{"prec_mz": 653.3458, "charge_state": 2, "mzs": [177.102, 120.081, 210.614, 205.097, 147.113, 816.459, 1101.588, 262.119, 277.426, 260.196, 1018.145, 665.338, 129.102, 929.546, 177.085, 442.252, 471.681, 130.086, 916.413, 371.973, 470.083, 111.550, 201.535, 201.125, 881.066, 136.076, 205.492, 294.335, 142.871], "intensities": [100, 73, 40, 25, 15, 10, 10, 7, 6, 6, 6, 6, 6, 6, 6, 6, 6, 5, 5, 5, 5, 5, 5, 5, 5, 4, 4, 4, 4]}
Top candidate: GFGDLDWAALIK
How sure: 0.99
Matched intensity: 68% | Bonds covered: 6 of 11 | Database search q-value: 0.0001 | Taxon: Bacillus subtilis | Order not shown by the fragments: G1-F2, D6-L10
Peak annotations:
120.08: imm(F)
129.10: y1-H2O
130.09: y1-NH3
147.11: y1
177.10: a2
205.10: b2
260.20: y2
262.12: b3
816.46: y7
929.55: y8
1101.59: y10

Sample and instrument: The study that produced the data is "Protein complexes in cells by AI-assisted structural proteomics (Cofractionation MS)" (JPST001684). Derived from Bacillus subtilis subsp. subtilis str. 168. The sample: strain: 168. For digestion, trypsin was used. Tandem mass spectra were obtained on Q Exactive.